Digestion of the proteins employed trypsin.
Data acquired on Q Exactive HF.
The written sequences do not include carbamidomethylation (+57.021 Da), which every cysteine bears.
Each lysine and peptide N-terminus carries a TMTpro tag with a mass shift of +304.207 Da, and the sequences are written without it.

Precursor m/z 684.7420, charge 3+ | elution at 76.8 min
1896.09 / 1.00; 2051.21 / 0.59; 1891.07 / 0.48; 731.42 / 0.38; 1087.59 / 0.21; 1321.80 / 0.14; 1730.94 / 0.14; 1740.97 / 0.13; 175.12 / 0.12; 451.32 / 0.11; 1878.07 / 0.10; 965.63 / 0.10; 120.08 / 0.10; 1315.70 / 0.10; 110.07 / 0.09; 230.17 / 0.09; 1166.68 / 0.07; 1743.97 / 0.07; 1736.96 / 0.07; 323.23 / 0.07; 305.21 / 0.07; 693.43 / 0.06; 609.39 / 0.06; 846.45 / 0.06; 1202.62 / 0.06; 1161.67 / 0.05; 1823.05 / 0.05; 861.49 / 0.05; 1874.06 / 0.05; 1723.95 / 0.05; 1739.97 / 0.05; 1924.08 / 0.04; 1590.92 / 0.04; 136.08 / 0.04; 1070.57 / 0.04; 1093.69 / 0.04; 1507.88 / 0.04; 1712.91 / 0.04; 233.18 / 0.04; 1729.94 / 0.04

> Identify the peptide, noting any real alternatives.
- KLDQLDWTVGLR: 99%

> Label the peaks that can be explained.
y1 = 175.12; intact tag = 305.21; y6 = 731.42; y7 = 846.45; b3 = 965.63; y9-NH3 = 1070.57; y9 = 1087.59; b4 = 1093.69; y10 = 1202.62; y11 = 1315.70; b6 = 1321.80; b7 = 1507.88; b8-H2O = 1590.92

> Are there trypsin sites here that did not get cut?
1 skipped, after K1.

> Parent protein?
Gem (nuclear organelle) associated protein 4 (Gemin4, A0A8I5ZKZ5), residues 778 to 789.

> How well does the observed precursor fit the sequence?
Error in ppm: +0.8 (calculated m/z 684.7414).

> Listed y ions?
y1, y6, y7, y9, y10 and y11.